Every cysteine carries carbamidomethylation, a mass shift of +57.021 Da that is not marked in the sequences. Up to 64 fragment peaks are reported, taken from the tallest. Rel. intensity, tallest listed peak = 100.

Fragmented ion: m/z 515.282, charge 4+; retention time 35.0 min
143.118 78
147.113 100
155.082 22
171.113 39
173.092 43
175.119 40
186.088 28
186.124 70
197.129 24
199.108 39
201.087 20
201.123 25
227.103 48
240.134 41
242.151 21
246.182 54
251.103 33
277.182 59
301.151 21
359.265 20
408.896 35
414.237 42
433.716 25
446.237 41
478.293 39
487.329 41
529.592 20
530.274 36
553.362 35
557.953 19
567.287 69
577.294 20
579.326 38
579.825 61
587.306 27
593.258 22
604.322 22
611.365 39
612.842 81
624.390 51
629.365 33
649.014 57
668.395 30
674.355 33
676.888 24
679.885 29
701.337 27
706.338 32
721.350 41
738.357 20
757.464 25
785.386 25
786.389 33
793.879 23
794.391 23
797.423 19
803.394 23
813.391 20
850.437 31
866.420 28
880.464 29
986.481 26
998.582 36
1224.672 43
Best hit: LGKDYEKPEFNIHQIVK, 50% or LGKDYEKPEFNLHQIVK, 50%
These differ only by I and L, which have the same mass.
Fragment assignments (best match): 147.113: y(1), 246.182: y(2), 359.265: y(3), 487.329: y(4), 624.390: y(5), 998.582: y(8), 1224.672: y(10), 612.842: y(10)^2, 408.896: y(10)^3, 676.888: y(11)^2, 880.464: y(14)^2, 587.306: y(14)^3, 649.014: y(16)^3, 171.113: b(2), 414.237: b(4), 577.294: b(5), 706.338: b(6), 786.389: b(13)^2, 850.437: b(14)^2, 567.287: b(14)^3, 604.322: y(10)-17^2, 199.108: b(4)-17^2, 143.118: a(2), 186.124: internal GK, 227.103: internal PE, 242.151: internal QI, 301.151: internal GKD, 738.357: internal PEFNIH

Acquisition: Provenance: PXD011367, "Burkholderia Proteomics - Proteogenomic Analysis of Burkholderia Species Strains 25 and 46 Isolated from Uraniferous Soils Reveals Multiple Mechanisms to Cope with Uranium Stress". Organism of origin: Burkholderia sp. H5.7(2011). Conditions of this sample: strain: SRS-46; genome: SAMN08567954; material: cells; treatment: untreated (no uranium); dose: 0 µM uranium; time: 1 day; medium: 4 M medium with 0.04% yeast extract. Digestion of the proteins employed trypsin. For these measurements the instrument was Q Exactive.